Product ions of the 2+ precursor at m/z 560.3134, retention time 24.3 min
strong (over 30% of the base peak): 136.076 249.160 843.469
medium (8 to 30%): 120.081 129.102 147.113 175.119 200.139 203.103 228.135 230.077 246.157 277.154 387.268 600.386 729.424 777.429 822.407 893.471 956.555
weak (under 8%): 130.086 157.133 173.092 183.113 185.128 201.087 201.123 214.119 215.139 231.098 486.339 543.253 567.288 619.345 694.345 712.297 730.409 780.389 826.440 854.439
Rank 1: YINENVIVR (high, 99%)
Monoisotopic mass: 1118.6084 Da
Precursor error: +3.4 ppm
Share of listed intensity explained: 63%
Backbone bonds with an ion: 7 of 8
Precursor neutral mass: 1118.612 Da
Peak assignments: y7 843.469, Y immonium 136.076, a2 249.160, y1 175.119, int IN-CO 200.139, y5 600.386, y6 729.424, b2 277.154, y8 956.555, y3 387.268, int IN 228.135, y7-NH3 826.440, int NV 214.119, y4 486.339

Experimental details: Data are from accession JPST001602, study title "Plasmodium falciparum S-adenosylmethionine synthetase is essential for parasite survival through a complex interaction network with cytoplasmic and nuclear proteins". Sample conditions: organism: Plasmodium falciparum; strain: NF54; extract: streptavidin pull-down of biotinylated proteins; method: nanoLC-MS/MS Orbitrap Exploris 480 DDA positive mode. The enzyme used for digestion was trypsin. Which fragmentation method? HCD.